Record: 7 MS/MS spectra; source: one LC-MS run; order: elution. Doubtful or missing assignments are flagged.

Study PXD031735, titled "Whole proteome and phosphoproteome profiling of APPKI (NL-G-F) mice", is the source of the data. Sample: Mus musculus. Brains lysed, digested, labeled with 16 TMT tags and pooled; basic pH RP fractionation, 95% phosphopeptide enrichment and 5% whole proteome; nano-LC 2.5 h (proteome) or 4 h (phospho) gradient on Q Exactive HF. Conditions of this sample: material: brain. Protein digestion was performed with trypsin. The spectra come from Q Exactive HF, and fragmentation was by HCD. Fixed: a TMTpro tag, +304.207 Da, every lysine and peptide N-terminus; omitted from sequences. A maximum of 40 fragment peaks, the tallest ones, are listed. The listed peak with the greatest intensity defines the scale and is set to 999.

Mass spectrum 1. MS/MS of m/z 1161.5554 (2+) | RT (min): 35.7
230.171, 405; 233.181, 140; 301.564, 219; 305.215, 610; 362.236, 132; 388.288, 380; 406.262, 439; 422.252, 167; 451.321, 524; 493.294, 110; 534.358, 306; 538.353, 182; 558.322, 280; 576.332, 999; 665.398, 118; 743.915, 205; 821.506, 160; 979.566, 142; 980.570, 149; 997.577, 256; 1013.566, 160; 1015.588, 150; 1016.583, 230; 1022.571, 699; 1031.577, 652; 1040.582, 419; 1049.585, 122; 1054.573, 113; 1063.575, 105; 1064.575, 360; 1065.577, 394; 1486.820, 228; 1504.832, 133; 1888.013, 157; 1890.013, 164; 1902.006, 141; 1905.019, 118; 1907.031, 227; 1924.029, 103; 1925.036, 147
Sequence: TST(ph)PVRSPGGST(ph)MM(ox)K selected as M+1 (20%); else TST(ph)PVRSPGGS(ph)TMM(ox)K selected as M+1 (20%); else TSTPVRS(ph)PGGST(ph)MM(ox)K selected as M+1 (10%); else TSTPVRS(ph)PGGS(ph)TMM(ox)K selected as M+1 (10%)
Assignments, assuming the first: 576.33 [b_3-H3PO4] | 305.22 [cleaved tag] | 451.32 [y_1] | 406.26 [b_1] | 534.36 [y_2-CH4SO] | 1016.58 [b_7-H3PO4 iso1] | 1015.59 [b_7-H3PO4] | 665.40 [y_3-CH4SO] | 493.29 [b_2]

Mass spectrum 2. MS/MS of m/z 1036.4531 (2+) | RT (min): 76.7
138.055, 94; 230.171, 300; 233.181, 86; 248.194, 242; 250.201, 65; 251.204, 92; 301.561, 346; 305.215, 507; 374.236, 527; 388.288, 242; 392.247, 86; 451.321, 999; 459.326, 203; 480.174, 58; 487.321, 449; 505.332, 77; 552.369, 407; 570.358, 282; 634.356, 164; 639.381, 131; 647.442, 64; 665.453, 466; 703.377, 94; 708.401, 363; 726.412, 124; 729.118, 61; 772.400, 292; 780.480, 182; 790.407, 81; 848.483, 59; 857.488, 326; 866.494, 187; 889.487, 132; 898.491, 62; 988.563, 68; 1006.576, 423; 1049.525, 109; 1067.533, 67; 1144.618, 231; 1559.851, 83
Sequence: S(ph)LM(ox)S(ph)S(ph)PEDLTK (95%)
Mods: phosphorylation on S1, oxidation on M3, phosphorylation on S4 and phosphorylation on S5
Stretches of unproven order: S1-S5, P6-E7
Assignments: 451.32 [y_1] | 305.22 [cleaved tag] | 665.45 [y_3] | 487.32 [b_2-H3PO4] | 1006.58 [y_6] | 552.37 [y_2] | 780.48 [y_4] | 634.36 [b_3-H3PO4] | 988.56 [y_6-H2O] | 647.44 [y_3-H2O]

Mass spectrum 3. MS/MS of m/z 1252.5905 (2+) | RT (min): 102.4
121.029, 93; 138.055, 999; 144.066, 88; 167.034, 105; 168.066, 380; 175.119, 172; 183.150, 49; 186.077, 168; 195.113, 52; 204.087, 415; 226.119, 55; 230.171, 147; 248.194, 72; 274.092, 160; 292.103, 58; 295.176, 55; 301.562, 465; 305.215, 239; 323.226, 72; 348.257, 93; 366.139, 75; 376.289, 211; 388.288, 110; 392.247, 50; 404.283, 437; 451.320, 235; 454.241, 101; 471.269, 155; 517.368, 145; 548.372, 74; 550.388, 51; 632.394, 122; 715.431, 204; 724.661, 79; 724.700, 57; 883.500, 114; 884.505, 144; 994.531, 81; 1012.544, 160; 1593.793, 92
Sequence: VLDT(ph)PLS(ph)EGDEPTTLPAQR selected as M+1 (90%)
Mods: phosphorylation on T4 and phosphorylation on S7
Stretches of unproven order: T4-D10, P12-L15, P16-Q18
Assignments: 404.28 [b_1] | 305.22 [cleaved tag] | 376.29 [a_1] | 715.43 [b_4-H3PO4] | 175.12 [y_1] | 1012.54 [y_9] | 471.27 [y_4] | 517.37 [b_2] | 884.51 [y_8 iso1] | 632.39 [b_3] | 883.50 [y_8] | 454.24 [y_4-NH3] | 994.53 [y_9-H2O]

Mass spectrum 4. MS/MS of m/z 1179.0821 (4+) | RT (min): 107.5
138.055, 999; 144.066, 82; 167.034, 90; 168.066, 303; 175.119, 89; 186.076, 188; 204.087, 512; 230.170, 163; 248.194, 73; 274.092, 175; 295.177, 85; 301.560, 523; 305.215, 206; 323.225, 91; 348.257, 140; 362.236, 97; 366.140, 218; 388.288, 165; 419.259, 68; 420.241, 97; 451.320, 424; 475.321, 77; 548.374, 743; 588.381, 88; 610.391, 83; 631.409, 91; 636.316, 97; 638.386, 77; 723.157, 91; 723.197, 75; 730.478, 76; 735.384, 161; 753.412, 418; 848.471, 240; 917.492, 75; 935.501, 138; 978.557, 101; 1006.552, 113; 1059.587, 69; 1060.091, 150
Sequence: no peptide assigned

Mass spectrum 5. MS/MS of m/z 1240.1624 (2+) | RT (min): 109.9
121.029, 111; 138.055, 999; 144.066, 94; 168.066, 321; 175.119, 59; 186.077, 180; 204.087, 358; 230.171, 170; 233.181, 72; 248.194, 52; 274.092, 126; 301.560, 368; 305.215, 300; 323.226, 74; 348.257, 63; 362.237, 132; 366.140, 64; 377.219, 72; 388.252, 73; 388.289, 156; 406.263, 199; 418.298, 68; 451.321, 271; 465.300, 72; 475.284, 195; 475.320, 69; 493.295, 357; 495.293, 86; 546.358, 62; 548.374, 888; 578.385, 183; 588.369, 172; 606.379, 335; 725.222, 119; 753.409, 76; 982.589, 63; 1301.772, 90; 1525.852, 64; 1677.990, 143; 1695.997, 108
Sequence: TSLPPIS(ph)PGRYS(ph)PIPK selected as M+1 (45%); else TSLPPISPGRY(ph)S(ph)PIPK selected as M+1 (20%); else TSLPPIS(ph)PGRY(ph)SPIPK selected as M+1 (20%)
Assignments, assuming the first: 548.37 [y_2] | 493.30 [b_2] | 606.38 [b_3] | 305.22 [cleaved tag] | 451.32 [y_1] | 406.26 [b_1] | 475.28 [b_2-H2O] | 578.39 [a_3] | 588.37 [b_3-H2O] | 465.30 [a_2] | 982.59 [b_7-H3PO4]

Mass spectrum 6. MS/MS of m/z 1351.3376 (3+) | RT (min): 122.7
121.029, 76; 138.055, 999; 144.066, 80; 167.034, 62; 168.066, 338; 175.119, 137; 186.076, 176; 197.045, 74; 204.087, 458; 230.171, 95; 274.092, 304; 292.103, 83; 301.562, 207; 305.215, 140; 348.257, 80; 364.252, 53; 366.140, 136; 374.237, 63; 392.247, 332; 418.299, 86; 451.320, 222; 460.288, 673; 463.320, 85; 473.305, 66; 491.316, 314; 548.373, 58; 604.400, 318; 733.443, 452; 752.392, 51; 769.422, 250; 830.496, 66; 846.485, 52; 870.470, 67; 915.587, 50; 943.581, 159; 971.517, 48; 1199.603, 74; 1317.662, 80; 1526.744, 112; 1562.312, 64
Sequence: SVIEPLPVT(ph)PTRDVATSPIS(ph)PTENNTTPPDALTR selected as M+1 (35%); else SVIEPLPVT(ph)PTRDVATS(ph)PISPTENNTTPPDALTR selected as M+1 (30%); else SVIEPLPVT(ph)PTRDVAT(ph)SPISPTENNTTPPDALTR selected as M+1 (5%); else SVIEPLPVTPT(ph)RDVATSPIS(ph)PTENNTTPPDALTR selected as M+1 (5%)
Assignments, assuming the first: 460.29 [y_4] | 733.44 [b_4] | 392.25 [b_1] | 604.40 [b_3] | 491.32 [b_2] | 769.42 [y_7] | 943.58 [b_6] | 305.22 [cleaved tag] | 175.12 [y_1] | 1526.74 [y_14] | 463.32 [a_2] | 1199.60 [y_11] | 870.47 [y_8] | 830.50 [b_5] | 473.31 [b_2-H2O] | 364.25 [a_1] | 846.49 [b_13-H3PO4^2+] | 752.39 [y_7-NH3] | 915.59 [a_6] | 971.52 [y_9]

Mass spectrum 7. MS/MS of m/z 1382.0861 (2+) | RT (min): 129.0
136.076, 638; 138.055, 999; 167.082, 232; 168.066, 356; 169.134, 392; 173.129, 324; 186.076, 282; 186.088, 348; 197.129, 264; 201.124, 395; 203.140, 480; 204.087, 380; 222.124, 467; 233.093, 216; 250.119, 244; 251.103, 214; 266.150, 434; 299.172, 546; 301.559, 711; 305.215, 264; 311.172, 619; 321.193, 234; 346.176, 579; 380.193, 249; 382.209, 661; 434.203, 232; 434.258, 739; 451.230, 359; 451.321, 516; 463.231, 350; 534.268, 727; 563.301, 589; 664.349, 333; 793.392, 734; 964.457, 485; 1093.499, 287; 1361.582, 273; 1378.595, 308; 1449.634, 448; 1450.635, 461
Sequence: EETEGNES(ph)SEATS(ph)PVNAIYSLA selected as M+1 (50%); else EETEGNESS(ph)EATS(ph)PVNAIYSLA selected as M+1 (20%); else EETEGNES(ph)SEATSPVNAIYS(ph)LA selected as M+1 (5%)
Assignments, assuming the first: 434.26 [b_1] | 793.39 [b_4] | 382.21 [internal-PVNA] | 136.08 [immonium Y] | 311.17 [internal-PVN] | 563.30 [b_2] | 299.17 [internal-NAI] | 964.46 [b_6] | 203.14 [y_2] | 1450.64 [b_11-H3PO4 iso1] | 1449.63 [b_11-H3PO4] | 664.35 [b_3] | 1378.60 [b_10-H3PO4] | 1093.50 [b_7] | 305.22 [cleaved tag]